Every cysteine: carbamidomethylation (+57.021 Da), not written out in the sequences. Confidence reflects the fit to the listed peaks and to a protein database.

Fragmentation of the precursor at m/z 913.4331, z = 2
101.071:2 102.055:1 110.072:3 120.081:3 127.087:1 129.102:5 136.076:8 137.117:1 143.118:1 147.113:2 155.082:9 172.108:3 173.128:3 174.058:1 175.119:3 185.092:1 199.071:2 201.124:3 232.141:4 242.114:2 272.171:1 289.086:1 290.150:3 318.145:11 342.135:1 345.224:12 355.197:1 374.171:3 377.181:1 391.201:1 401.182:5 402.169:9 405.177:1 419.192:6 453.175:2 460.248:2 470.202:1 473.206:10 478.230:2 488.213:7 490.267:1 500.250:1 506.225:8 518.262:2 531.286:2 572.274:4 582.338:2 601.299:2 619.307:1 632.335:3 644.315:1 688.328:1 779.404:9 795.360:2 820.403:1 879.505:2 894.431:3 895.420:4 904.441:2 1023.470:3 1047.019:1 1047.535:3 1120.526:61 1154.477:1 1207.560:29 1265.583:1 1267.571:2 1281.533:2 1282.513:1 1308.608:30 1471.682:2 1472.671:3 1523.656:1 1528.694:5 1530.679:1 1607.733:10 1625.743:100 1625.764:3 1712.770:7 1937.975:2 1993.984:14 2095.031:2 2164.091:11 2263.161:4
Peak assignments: 1625.74 (y_15), 1120.53 (y_10), 1308.61 (y_12), 1207.56 (y_11), 345.22 (y_3), 318.15 (internal PGY), 1607.73 (y_15-H2O), 155.08 (internal PG), 779.40 (y_7), 506.23 (internal PGYTS), 136.08 (imm. Y), 1712.77 (y_16), 419.19 (internal PGYT), 1528.69 (y_14), 232.14 (y_2), 175.12 (y_1), 120.08 (imm. F), 201.12 (b_2), 632.34 (y_6), 173.13 (a_2), 894.43 (y_8), 1023.47 (y_9), 1471.68 (y_13), 531.29 (y_5), 242.11 (internal SPG), 460.25 (y_4), 601.30 (b_6-H2O), 518.26 (b_5), 127.09 (internal PG-CO), 102.06 (imm. E), 405.18 (internal SPGY), 619.31 (b_6), 688.33 (b_7-H2O), 185.09 (internal SP), 355.20 (b_4), 500.25 (b_5-H2O), 490.27 (a_5)
Peptide candidates:
1. LSPGYTSPEDFTADIGR: 99%
Mods: none
Theoretical neutral mass: 1824.8530 Da
Matched intensity: 72%
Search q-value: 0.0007
Protein: Tripartite motif-containing protein 28 (M9NCD4)
Position in protein: 743-759
Organism: Gallus gallus
Observed mass: 1824.852 Da
Order not shown by the fragments: none

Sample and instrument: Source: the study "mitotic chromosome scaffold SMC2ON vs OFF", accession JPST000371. Sample source (organism): Gallus gallus. The sample: material: mitotic chromosome scaffold; silac mix: SMC2 on versus SMC2 off. The protease used was trypsin. The instrument used was LTQ Orbitrap Velos.